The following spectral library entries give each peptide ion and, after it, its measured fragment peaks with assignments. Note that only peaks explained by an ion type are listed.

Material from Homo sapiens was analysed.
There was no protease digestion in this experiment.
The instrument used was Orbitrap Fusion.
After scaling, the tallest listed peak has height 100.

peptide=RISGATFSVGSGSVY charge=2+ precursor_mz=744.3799
120.081 2 imm F
136.076 2 imm Y
145.061 1 int SG
159.113 2 int SV-CO
182.081 1 y1
187.108 1 int SV
281.150 2 y2
401.714 2 b8-H2O 2+
485.281 1 b5
488.764 2 b10 2+
551.792 2 b12-H2O 2+
568.320 1 b6-H2O
569.257 3 y6
586.332 3 b6
604.309 2 b13 2+
653.843 3 b14 2+
705.408 2 a7
733.404 4 b7
735.370 2 precursor-H2O 2+
735.860 2 precursor-NH3 2+
755.359 1 y8
792.438 3 a8
802.423 5 b8-H2O
820.435 8 b8
891.509 6 a9
902.426 1 y9
919.505 10 b9
948.531 1 a10
976.528 4 b10
1063.559 3 b11
1120.570 2 b12
1179.619 3 a13
1189.601 19 b13-H2O
1207.611 7 b13
1288.669 22 b14-H2O
1487.753 100 precursor
P(correct): 99%

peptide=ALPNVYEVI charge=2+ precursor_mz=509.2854
84.043 3 imm E-H2O
86.096 100 imm L/I
102.055 5 imm E
132.102 58 y1
136.076 10 imm Y
157.134 27 a2
185.129 15 b2
213.160 3 y2-H2O
231.171 18 y2
311.172 40 int PNV
360.213 4 y3
392.182 7 int VYE
467.298 2 a5
474.236 11 int PNVY
495.294 20 b5
523.277 14 y4
603.279 30 int PNVYE
658.356 10 b6
702.346 38 int PNVYEV
759.404 4 a7
770.374 4 b7-NH3
787.399 51 b7
815.434 7 y7-H2O
833.441 32 y7
858.471 5 a8
869.442 7 b8-NH3
886.467 82 b8
P(correct): 99%